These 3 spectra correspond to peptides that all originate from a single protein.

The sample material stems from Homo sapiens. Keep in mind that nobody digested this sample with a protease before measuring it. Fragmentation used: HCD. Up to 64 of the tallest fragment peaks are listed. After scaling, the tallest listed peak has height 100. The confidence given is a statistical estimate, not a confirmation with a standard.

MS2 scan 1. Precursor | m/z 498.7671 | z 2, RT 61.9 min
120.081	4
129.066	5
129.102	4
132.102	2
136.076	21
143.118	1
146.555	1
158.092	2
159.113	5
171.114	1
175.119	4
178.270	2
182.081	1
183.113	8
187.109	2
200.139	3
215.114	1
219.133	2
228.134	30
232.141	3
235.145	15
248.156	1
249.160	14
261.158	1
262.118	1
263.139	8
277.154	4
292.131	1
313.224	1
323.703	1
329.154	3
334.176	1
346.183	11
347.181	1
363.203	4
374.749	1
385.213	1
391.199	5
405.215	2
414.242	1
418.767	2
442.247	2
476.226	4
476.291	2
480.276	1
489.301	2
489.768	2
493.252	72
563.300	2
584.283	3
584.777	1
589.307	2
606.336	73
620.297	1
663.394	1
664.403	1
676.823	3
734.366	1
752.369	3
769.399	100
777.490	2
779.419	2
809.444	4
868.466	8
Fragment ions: 175.119 -> y1 +R, 232.141 -> y2 +G, 346.183 -> y3 +N, 493.252 -> y4 +F, 606.336 -> y5 +I, 769.399 -> y6 +Y, 868.466 -> y7 +V, 129.066 -> b2 +GA, 228.134 -> b3 +V, 391.199 -> b4 +Y, 158.092 -> y1-17, 215.114 -> y2-17, 329.154 -> y3-17, 476.226 -> y4-17, 589.307 -> y5-17, 752.369 -> y6-17, 200.139 -> a3, 363.203 -> a4, 143.118 -> int. AV-28, 171.114 -> int. AV, 235.145 -> int. VY-28, 249.160 -> int. YI-28, 261.158 -> int. IF, 262.118 -> int. FN, 263.139 -> int. VY, 277.154 -> int. YI, 334.176 -> int. AVY, 120.081 -> imm F, 136.076 -> imm Y
Peptide: GAVYIFNGR (confidence 99%)

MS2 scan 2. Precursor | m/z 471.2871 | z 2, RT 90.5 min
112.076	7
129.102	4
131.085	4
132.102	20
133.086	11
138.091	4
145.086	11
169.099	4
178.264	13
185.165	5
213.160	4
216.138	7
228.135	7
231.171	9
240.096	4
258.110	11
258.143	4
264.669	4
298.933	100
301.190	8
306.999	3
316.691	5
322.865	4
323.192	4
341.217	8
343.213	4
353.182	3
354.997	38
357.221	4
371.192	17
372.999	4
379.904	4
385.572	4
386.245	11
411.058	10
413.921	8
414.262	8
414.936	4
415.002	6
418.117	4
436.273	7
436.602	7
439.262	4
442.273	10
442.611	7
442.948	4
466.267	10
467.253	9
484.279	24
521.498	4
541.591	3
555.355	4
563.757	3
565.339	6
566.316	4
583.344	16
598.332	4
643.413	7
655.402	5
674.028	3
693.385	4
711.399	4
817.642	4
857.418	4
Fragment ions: 132.102 -> y1 +I, 231.171 -> y2 +V, 258.110 -> b2 +QE, 371.192 -> b3 +I, 484.279 -> b4 +L, 583.344 -> b5 +V, 711.399 -> b6 +Q, 213.160 -> y2-18, 341.217 -> y3-18, 240.096 -> b2-18, 353.182 -> b3-18, 466.267 -> b4-18, 467.253 -> b4-17, 565.339 -> b5-18, 566.316 -> b5-17, 693.385 -> b6-18, 555.355 -> a5
Peptide: QEILVQVI (confidence 99%)

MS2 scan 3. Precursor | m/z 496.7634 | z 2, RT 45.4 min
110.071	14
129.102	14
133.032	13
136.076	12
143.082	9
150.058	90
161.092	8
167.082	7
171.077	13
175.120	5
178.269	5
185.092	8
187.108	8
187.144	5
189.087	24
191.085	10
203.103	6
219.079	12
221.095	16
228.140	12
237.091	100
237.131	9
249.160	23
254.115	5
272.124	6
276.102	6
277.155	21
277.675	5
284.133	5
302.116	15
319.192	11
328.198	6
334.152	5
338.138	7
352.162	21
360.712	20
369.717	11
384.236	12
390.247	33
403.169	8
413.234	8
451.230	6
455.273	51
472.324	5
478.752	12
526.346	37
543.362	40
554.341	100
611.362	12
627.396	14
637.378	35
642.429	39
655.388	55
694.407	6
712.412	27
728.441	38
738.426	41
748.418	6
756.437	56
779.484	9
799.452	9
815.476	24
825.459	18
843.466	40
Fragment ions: 150.058 -> y1 +M, 237.091 -> y2 +S, 338.138 -> y3 +T, 384.236 -> b3 +RNI, 455.273 -> b4 +A, 228.140 -> b4^2, 554.341 -> b5 +V, 277.675 -> b5^2, 655.388 -> b6 +T, 328.198 -> b6^2, 756.437 -> b7 +T, 843.466 -> b8 +S, 219.079 -> y2-18, 637.378 -> b6-18, 319.192 -> b6-18^2, 738.426 -> b7-18, 369.717 -> b7-18^2, 825.459 -> b8-18, 413.234 -> b8-18^2, 526.346 -> a5, 627.396 -> a6, 728.441 -> a7, 815.476 -> a8, 161.092 -> int. TS-28, 171.077 -> int. TS-18, 185.092 -> int. TT-18, 189.087 -> int. TS, 203.103 -> int. TT
Peptide: RNIAVTTSM (confidence 99%)
Apparently also in the isolation window: DVHVAVVVR/2 at m/z 497.30, with 175.120 -> y1, 352.162 -> b3, 451.230 -> b4, 472.324 -> y4, 543.362 -> y5, 642.429 -> y6, 779.484 -> y7

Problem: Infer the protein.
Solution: Integrin alpha-L (ITGAL, P20701).

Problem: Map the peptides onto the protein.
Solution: GAVYIFNGR (549-557), RNIAVTTSM (697-705), QEILVQVI (1027-1034).

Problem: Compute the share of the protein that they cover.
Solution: The peptides cover 26 of the 1170 residues, i.e. 2%.